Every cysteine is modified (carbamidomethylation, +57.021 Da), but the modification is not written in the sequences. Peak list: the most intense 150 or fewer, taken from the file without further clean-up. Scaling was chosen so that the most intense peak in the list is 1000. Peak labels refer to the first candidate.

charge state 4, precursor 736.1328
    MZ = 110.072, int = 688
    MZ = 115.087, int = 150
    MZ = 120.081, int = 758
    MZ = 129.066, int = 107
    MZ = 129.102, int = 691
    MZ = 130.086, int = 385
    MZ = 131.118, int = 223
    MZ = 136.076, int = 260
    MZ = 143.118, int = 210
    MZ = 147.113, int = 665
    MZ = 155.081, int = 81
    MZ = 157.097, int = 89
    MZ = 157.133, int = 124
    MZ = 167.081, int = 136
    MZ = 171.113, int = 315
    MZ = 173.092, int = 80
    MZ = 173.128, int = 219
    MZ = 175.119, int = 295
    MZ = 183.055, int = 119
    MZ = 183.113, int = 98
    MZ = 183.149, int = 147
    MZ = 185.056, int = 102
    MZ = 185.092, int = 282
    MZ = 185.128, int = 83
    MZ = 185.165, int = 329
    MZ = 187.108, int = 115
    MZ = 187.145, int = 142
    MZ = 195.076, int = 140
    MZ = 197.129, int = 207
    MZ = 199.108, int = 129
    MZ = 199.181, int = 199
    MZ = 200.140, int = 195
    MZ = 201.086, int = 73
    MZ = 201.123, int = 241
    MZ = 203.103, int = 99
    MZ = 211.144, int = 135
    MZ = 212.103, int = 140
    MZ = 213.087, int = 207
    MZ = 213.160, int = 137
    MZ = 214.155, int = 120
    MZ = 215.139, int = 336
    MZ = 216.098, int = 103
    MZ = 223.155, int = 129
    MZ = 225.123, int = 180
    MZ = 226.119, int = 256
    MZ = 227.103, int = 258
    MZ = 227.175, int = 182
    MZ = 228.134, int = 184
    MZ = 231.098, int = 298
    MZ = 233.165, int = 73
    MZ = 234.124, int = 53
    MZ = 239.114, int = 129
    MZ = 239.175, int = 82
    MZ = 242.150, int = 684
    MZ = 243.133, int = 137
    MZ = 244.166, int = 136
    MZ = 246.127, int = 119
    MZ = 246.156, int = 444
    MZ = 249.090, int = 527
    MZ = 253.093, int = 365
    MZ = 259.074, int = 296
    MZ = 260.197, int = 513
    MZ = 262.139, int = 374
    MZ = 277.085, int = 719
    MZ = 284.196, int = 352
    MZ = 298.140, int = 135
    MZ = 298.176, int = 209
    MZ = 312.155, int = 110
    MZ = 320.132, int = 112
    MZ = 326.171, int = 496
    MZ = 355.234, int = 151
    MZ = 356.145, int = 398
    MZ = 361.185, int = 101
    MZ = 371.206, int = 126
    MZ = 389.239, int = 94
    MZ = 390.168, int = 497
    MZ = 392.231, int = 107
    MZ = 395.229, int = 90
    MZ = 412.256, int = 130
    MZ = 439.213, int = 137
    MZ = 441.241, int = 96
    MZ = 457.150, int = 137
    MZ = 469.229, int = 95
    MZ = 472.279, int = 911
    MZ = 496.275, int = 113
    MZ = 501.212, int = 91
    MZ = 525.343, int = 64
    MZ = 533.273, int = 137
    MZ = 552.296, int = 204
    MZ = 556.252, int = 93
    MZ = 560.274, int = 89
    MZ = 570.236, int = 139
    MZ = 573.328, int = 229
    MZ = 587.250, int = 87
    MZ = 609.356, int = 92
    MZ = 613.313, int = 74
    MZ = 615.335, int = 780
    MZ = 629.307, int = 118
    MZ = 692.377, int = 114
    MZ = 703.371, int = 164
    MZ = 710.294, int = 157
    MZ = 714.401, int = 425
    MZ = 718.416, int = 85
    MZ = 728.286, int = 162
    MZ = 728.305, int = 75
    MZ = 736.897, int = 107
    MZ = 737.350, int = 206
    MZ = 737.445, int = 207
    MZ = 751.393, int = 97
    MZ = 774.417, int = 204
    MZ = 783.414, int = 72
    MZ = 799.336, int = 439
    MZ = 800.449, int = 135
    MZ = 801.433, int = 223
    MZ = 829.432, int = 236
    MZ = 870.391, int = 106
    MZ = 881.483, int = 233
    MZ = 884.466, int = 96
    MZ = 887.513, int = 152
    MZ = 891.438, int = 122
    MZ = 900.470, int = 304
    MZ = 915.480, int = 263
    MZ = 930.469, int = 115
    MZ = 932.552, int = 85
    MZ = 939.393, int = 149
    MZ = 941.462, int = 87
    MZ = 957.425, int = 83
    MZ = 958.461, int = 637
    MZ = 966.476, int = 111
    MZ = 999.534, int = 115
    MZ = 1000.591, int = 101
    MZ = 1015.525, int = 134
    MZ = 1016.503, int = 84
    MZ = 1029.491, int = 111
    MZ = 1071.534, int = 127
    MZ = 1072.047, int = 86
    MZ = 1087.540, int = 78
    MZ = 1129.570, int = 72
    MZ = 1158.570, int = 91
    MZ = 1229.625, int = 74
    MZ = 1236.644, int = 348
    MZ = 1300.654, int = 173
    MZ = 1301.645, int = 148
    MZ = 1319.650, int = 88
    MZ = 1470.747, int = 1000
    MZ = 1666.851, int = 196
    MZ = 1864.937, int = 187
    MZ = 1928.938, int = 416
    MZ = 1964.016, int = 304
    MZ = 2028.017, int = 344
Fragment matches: y1 +K 147.113, y2 +L 260.197, y3 +E 389.239, y5 +PE 615.335, y6 +V 714.401, y7 +D 829.432, y8 +A 900.470, y9 +V 999.534, y12 +PGM(ox) 1300.654, y15 +HTK 1666.851, y16 2+ +D 891.438, y17 +F 1928.938, y18 +V 2028.017, b2 +M(ox)E 277.085, b3 +I 390.168, b5 +GL 560.274, y1-H2O 129.102, y1-NH3 130.086, y12-CH4SO 1236.644, y17-CH4SO 1864.937, y18-CH4SO 1964.016, b2-CH4SO 213.087, b2-H2O 259.074, b3-CH4SO 326.171, b5-CH4SO 496.275, b7-H2O 783.414, a2 249.090, int(IGL) 284.196, int(DVP) 312.155, int(LLQ) 355.234, int(PEE) 356.145, int(GLLQ) 412.256, int(PEEL) 469.229, int(FDHT) 501.212, int(PGM(ox)VAD) 587.250, H immonium 110.072, F immonium 120.081
Top hit: M(ox)EIGLLQIVFDHTKPGM(ox)VADVPEELK
ID confidence: confident
Modifications: oxidation on M1 and oxidation on M17 | Elemental formula: C131H213N31O41S2 | Precursor error: +1.5 ppm | Matched intensity: 38% | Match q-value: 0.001 | Observed mass: 2940.502 Da

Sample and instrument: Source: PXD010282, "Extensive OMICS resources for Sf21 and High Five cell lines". Species in the dataset: Spodoptera frugiperda and Trichoplusia ni. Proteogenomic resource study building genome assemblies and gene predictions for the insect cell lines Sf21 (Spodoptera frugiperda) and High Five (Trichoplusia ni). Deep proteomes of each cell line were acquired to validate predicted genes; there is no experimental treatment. Sample conditions: strain: Sf21; material: cells; extract: tryptic peptides, high pH reversed-phase prefractionated; method: MaxQuant Andromeda peak list, HCD FTMS. Protease for the digest: trypsin. Charge deconvolution was applied to those fragments whose charge was readable.